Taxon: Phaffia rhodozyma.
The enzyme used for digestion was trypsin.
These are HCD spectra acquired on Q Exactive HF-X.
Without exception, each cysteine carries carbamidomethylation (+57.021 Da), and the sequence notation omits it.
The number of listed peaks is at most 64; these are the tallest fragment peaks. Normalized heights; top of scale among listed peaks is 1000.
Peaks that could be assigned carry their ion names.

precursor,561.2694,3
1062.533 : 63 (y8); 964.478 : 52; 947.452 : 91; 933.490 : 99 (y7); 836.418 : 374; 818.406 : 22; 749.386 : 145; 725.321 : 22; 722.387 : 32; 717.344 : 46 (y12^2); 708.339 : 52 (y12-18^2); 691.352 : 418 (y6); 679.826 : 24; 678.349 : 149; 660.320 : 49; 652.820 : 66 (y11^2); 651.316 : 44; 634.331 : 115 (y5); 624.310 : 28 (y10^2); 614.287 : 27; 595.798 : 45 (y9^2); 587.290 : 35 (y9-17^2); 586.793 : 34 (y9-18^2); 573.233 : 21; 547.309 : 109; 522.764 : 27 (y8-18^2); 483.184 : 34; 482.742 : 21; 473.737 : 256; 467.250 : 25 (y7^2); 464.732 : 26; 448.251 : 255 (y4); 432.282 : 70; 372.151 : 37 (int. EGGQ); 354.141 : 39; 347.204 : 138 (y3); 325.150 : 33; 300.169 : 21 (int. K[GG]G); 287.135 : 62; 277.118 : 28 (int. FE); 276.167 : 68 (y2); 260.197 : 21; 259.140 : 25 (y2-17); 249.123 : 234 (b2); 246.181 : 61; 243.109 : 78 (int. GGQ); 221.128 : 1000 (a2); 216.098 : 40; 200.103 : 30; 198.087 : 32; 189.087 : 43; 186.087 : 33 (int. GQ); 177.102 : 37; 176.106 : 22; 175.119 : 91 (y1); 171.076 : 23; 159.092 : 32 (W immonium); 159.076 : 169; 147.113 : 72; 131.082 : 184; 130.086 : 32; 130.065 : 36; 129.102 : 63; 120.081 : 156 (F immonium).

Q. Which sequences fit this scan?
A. TFEGGQEK[GG]GWTATR
Confidence: 0.99
Likely co-fragmented peptide: SAQSAMDSVVK/2 at m/z 561.78, with 147.113 y1 | 159.076 b2 | 246.181 y2 | 287.135 b3 | 432.282 y4 | 547.309 y5 | 678.349 y6 | 749.386 y7 | 836.418 y8 | 964.478 y9